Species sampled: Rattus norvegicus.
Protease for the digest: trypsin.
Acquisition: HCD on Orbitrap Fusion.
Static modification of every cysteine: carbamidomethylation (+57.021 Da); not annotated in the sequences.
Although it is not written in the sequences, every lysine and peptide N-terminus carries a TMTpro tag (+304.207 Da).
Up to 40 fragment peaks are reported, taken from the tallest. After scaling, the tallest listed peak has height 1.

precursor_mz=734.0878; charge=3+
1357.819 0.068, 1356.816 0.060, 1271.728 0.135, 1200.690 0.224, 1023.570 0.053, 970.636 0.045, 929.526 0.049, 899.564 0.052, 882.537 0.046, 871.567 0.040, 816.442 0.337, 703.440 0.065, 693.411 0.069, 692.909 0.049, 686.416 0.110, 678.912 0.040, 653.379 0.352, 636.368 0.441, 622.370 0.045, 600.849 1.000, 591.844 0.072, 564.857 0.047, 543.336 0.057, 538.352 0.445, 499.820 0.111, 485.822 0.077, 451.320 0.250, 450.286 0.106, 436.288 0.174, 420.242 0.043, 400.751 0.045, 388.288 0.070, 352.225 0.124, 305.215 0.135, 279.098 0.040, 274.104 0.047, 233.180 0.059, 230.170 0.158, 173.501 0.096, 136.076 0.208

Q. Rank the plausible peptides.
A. RLEPVVSDAIYDSK
Confidence: 99%

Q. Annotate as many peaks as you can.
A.
| m/z | ion |
|---|---|
| 136.076 | imm. Y |
| 274.104 | int(SDA) |
| 279.098 | int(YD) |
| 305.215 | intact tag |
| 352.225 | b(3) 2+ |
| 400.751 | b(4) 2+ |
| 450.286 | b(5) 2+ |
| 451.320 | y(1) |
| 499.820 | b(6) 2+ |
| 538.352 | y(2) |
| 543.336 | b(7) 2+ |
| 591.844 | b(8)-H2O 2+ |
| 600.849 | b(8) 2+ |
| 636.368 | b(9) 2+ |
| 653.379 | y(3) |
| 686.416 | b(3)-NH3 |
| 692.909 | b(10) 2+ |
| 693.411 | b(10) 2+ 13C |
| 703.440 | b(3) |
| 816.442 | y(4) |
| 871.567 | a(5) |
| 882.537 | b(5)-NH3 |
| 899.564 | b(5) |
| 929.526 | y(5) |
| 1200.690 | b(8) |
| 1271.728 | b(9) |

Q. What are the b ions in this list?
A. b3, b4, b5, b6, b7, b8, b9 and b10.